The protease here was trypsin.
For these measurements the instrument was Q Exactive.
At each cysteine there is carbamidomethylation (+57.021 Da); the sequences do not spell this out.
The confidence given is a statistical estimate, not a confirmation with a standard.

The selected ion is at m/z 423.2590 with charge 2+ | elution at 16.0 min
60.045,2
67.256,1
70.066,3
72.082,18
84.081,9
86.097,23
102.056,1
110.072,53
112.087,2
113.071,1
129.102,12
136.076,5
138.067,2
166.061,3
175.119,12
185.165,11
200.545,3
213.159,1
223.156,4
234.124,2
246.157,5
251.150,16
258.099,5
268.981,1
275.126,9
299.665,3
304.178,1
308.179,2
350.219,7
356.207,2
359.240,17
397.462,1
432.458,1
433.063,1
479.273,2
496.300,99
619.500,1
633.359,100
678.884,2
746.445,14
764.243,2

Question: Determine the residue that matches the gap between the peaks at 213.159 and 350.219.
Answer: A difference of 137.060 is observed; it matches histidine (H), residue mass 137.059.

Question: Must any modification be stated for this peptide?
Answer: None to report.

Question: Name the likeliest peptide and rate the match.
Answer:
1. VLHHLAR (0.99)

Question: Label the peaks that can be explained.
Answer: 72.082 Imm-V; 86.097 Imm-L/I; 110.072 Imm-H; 112.087 Imm-R-NH3; 175.119 y1; 185.165 a2; 213.159 b2; 223.156 internal LH-CO; 246.157 y2; 251.150 internal LH; 275.126 internal HH; 350.219 b3; 359.240 y3; 479.273 y4-NH3; 496.300 y4; 633.359 y5; 746.445 y6

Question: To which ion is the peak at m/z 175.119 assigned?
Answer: The peak at m/z 175.119 is assigned to y1, which represents the last residue (R), charge 1+.